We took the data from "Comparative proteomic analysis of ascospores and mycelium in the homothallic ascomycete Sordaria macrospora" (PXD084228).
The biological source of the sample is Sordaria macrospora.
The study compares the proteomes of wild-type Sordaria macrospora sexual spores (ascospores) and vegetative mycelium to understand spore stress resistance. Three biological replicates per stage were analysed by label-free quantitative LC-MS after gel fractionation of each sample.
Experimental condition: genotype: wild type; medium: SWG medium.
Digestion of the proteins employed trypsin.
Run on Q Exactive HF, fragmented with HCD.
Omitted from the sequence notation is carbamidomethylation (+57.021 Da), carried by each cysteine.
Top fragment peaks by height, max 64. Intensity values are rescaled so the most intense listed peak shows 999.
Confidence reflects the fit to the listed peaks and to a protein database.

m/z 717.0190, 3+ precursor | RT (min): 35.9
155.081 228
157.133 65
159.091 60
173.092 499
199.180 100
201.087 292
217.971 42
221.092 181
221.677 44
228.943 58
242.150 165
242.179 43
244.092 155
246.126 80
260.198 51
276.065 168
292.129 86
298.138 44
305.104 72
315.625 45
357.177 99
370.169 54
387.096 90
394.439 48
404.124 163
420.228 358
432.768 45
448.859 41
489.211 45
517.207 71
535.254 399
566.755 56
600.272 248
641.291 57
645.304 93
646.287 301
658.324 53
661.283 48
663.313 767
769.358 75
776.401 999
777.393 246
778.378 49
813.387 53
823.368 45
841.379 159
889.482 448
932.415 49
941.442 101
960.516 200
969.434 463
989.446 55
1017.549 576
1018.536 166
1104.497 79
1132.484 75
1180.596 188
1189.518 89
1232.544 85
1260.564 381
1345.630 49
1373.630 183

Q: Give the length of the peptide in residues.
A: Residue count: 19.

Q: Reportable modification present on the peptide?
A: Modifications to report: none.

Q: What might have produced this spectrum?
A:
#1 AEQDRPGSQYGALIQDCIK, probability 0.99

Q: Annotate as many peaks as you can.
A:
- 776.401: y6
- 663.313: y5
- 1017.549: y9
- 173.092: a2
- 969.434: b9
- 889.482: y7
- 535.254: y4
- 1260.564: b12
- 420.228: y3
- 646.287: y5-NH3
- 201.087: b2
- 600.272: b5
- 155.081: internal-PG
- 960.516: y8
- 1180.596: y10
- 1373.630: b13
- 221.092: internal-YG
- 276.065: internal-DC
- 242.150: internal-IQ
- 404.124: internal-QDC
- 841.379: b8
- 244.092: internal-QD
- 941.442: a9
- 357.177: internal-IQD
- 645.304: y5-H2O
- 1189.518: b11
- 292.129: b5-NH3^2
- 1132.484: b10
- 517.207: internal-IQDC
- 566.755: b10^2
- 370.169: internal-PGSQ
- 813.387: a8
- 260.198: y2
- 823.368: b8-H2O